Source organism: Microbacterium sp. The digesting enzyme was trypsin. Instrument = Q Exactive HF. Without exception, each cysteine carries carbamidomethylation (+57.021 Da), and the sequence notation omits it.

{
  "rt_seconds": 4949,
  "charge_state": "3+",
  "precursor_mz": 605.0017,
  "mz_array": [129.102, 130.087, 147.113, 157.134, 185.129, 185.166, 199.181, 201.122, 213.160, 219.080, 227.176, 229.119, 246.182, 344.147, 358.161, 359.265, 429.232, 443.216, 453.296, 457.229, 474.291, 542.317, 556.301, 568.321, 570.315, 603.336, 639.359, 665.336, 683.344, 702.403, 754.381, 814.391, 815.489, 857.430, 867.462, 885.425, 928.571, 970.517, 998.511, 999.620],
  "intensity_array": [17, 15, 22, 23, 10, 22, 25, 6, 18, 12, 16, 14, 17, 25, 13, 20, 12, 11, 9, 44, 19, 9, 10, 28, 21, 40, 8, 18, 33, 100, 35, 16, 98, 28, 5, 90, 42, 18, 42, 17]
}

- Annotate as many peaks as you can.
  147.113: y1
246.182: y2
359.265: y3
474.291: y4
603.336: y5
702.403: y6
815.489: y7
928.571: y8
999.620: y9
453.296: b4
568.321: b5
683.344: b6
814.391: b7
885.425: b8
443.216: b8++
998.511: b9
556.301: b10++
129.102: y1-H2O
130.087: y1-NH3
665.336: b6-H2O
857.430: a8
970.517: a9
157.134: internal AI-CO
185.129: internal AI
185.166: internal IV-CO
199.181: internal II-CO
201.122: internal VE-CO
213.160: internal IV
227.176: internal II
229.119: internal VE
344.147: internal VED
358.161: internal EDL
457.229: internal IVED

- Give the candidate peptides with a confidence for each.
  RKPADDMAIIVEDLVK
Estimated probability: 0.99
Also possible: -

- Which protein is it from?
  Cold-shock protein (NS220_17430, A0A147ESF3, Microbacterium testaceum), residues 76 to 91 (shared; other genes: 3).

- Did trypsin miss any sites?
  The number of missed sites is 1: after R1.

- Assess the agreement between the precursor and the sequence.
  Expected m/z 605.0011; deviation +1.0 ppm.